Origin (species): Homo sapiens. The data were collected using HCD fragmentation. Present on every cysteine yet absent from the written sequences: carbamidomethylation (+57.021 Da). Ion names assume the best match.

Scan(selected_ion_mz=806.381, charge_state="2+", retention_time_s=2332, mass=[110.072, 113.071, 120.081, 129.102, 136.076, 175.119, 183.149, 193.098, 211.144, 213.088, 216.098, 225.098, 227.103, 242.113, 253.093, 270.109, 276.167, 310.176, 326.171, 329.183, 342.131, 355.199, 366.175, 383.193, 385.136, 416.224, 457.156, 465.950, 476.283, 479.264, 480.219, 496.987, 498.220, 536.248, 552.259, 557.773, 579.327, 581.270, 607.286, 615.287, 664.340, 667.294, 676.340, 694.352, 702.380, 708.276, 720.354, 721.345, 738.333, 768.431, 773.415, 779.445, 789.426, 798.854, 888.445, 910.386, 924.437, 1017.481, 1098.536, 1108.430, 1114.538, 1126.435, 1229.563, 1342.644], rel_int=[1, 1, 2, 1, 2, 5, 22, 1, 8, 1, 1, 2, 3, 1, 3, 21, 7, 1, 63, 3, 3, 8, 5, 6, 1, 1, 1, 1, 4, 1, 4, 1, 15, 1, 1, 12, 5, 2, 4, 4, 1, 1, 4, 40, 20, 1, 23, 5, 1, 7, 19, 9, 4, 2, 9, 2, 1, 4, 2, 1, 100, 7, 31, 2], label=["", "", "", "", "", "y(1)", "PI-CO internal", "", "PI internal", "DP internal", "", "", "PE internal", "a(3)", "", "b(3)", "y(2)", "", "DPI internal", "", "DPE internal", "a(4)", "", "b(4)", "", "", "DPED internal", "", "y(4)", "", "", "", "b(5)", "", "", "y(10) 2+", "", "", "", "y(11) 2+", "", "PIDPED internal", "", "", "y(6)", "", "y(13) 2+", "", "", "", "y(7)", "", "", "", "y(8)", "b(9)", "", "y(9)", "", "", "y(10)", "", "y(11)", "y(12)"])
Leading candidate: GDPIDPEDAPESITR, 0.99
Formula: C67H106N18O28
Calculated monoisotopic mass: 1610.7424 Da
Explained intensity: 75%
Bonds covered: 11 of 14
From protein: Cleavage stimulation factor subunit 2 tau variant (CSTF2T, Q9H0L4)
Location: 116-130
Neutral mass: 1610.747 Da